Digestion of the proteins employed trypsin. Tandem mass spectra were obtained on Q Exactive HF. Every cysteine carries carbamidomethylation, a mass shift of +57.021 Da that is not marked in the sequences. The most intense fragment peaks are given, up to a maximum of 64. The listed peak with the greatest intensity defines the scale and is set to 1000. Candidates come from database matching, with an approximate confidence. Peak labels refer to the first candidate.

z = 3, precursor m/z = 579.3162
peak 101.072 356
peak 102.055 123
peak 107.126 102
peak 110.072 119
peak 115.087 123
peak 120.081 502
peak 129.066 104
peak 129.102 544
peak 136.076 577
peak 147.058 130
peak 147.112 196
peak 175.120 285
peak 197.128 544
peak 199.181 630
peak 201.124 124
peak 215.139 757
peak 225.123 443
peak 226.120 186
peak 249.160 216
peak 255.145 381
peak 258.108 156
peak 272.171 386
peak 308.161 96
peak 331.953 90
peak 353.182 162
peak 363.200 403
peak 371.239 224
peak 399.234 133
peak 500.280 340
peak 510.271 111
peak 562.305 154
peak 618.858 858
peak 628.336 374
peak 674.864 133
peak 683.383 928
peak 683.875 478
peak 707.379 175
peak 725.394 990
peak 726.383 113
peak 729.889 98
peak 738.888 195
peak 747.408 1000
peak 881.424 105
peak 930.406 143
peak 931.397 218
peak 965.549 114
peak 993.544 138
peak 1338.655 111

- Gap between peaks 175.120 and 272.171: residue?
  The distance between the peaks is 97.051, which fits the residue mass of proline (P), 97.053.

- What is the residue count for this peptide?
  14 residues in total.

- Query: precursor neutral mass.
  1734.927 Da, from (m/z − 1.00728) × 3.

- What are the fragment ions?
  y12++ at 747.408; y6 at 725.394; y11++ at 683.383; y10++ at 618.858; a2 at 215.139; int. VP at 197.128; b2-H2O at 225.123; y6++ at 363.200; y2 at 272.171; y2-NH3 at 255.145; y5 at 628.336; imm Q at 101.072; y4 at 500.280; y1 at 175.120; y3 at 371.239; y12-NH3++ at 738.888; int. PQ at 226.120; y6-H2O at 707.379; b3-H2O at 353.182; int. QE at 258.108; y9++ at 562.305; b8-H2O at 993.544; y11-NH3++ at 674.864; int. EIR at 399.234; a1 at 102.055

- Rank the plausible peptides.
  ELQEIRLEPQEVPR
Match confidence: 0.99

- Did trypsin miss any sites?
  n = 1; after R6.